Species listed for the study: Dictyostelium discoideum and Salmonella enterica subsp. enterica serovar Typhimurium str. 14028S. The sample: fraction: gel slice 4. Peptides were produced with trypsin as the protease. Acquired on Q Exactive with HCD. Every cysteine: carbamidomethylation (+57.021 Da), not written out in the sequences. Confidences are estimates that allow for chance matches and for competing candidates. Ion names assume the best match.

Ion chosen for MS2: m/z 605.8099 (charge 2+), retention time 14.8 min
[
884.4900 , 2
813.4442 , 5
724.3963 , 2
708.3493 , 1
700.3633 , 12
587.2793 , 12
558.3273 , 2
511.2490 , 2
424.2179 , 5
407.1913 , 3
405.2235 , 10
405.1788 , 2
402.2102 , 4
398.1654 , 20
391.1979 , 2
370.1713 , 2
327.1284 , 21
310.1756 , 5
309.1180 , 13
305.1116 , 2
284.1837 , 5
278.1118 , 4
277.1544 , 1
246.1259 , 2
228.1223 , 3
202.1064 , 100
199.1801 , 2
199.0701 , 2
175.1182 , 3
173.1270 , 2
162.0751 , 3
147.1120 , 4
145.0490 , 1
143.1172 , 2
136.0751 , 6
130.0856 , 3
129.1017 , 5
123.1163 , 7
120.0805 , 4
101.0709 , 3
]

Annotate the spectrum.
- y1, 147.1120
- y2, 310.1756
- y3, 424.2179
- y4, 587.2793
- y5, 700.3633
- y6, 813.4442
- y7, 884.4900
- b2, 199.0701
- b3, 327.1284
- b4, 398.1654
- b5, 511.2490
- y1-H2O, 129.1017
- y1-NH3, 130.0856
- y3-NH3, 407.1913
- b3-H2O, 309.1180
- a4, 370.1713
- internal IYN, 391.1979
- immonium Q, 101.0709
- immonium Y, 136.0751

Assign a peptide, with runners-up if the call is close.
[Gln->pyro-Glu]-QSQALIYNYK
Assignment confidence: high, 99%